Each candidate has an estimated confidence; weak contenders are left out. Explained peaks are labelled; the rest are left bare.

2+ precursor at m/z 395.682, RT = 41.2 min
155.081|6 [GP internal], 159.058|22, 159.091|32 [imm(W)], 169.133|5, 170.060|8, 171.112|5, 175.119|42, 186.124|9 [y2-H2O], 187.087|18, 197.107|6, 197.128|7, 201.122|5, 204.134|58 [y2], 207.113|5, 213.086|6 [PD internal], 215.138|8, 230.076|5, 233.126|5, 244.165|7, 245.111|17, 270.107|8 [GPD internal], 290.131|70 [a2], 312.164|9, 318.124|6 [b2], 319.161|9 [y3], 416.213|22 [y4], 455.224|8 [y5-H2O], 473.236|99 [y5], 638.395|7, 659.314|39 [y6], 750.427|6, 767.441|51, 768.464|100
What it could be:
- MWGPDGK	near certain, 98%
Mods: none | Elemental formula: C35H51N9O10S | Monoisotopic mass: 789.3480 Da | Cleavages seen: 5 of 6

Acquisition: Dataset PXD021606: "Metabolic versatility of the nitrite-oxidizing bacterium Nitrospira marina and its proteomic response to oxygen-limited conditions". The analysed material came from Nitrospira marina Nb-295. Experimental condition: strain: Nb-295; material: cells. Peptides were produced with trypsin as the protease. Analysis was carried out on Q Exactive.